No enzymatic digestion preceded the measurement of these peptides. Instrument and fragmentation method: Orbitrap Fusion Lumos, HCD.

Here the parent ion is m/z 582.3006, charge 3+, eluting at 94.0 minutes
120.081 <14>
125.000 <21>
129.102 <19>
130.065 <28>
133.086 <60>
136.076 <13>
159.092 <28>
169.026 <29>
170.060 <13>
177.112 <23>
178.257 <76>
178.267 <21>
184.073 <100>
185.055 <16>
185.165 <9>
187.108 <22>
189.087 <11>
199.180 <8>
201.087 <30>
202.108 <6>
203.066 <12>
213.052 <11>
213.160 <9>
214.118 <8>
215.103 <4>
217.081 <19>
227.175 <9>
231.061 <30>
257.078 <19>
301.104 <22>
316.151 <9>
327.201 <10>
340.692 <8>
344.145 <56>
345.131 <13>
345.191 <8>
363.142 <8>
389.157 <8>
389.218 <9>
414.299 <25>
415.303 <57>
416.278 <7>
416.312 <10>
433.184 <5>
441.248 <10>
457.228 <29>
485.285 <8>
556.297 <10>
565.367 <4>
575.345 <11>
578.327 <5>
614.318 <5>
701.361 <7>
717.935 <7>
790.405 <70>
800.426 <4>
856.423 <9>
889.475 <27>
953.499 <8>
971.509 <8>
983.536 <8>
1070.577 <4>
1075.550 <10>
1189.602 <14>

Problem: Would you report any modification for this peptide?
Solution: Nope.

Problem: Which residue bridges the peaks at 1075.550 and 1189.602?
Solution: A gap of 114.052 fits asparagine (N), residue mass 114.043.

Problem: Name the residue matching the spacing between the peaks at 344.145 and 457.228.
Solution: That is a gap of 113.083, so it matches leucine or isoleucine (L/I) (residue mass 113.084).

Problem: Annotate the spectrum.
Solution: 790.405 (y7) | 889.475 (y8) | 1075.550 (y9) | 1189.602 (y10) | 231.061 (b2) | 344.145 (b3) | 457.228 (b4) | 556.297 (b5) | 856.423 (b7) | 201.087 (y2-H2O) | 213.052 (b2-H2O) | 203.066 (a2) | 316.151 (a3) | 327.201 (internal IVN) | 485.285 (internal NRTL) | 159.092 (immonium W)

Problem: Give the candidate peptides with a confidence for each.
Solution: DDIIVNWVNRTLSEA
Probability correct: 99%
Not ruled out: none found

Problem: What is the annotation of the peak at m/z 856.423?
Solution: Peak m/z 856.423 -> b7: the first 7 residues (DDIIVNW), charge 1+.